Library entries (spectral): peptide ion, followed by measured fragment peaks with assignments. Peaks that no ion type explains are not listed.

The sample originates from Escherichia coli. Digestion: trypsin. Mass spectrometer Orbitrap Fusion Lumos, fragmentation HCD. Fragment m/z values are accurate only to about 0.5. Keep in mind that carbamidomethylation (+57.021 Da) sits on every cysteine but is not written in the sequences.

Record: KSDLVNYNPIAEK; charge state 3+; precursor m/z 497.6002
129.17   71 = y1-H2O
136.18   100 = imm Y
147.25   20 = y1
216.21   12 = b2
258.18   8 = y2-H2O
279.15   6 = y5++
347.22   14 = y3
426.30   6 = b4-H2O
427.31   6 = b4-NH3
444.29   14 = b4
460.24   6 = y4
543.33   9 = b5
557.32   23 = y5
558.35   9 = y5 isotope
608.33   15 = b11++
657.32   8 = b6
671.36   5 = y6
820.38   6 = b7
Chance of being right: 99%

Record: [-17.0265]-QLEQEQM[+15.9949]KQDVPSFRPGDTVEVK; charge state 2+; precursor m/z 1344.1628
129.17   34 = y1-H2O
225.22   15 = b2
246.18   19 = y2
354.15   31 = b3
357.26   18 = y3-H2O
482.21   44 = b4
575.35   33 = y5
611.23   55 = b5
612.24   13 = b5 isotope
739.23   14 = b6
844.43   27 = y8
901.59   17 = y16++
1000.54   15 = y9
1234.65   15 = y11
1257.55   13 = b10
1331.64   100 = y12
1332.65   50 = y12 isotope
1430.73   34 = y13
1431.73   24 = y13 isotope
Chance of being right: 90%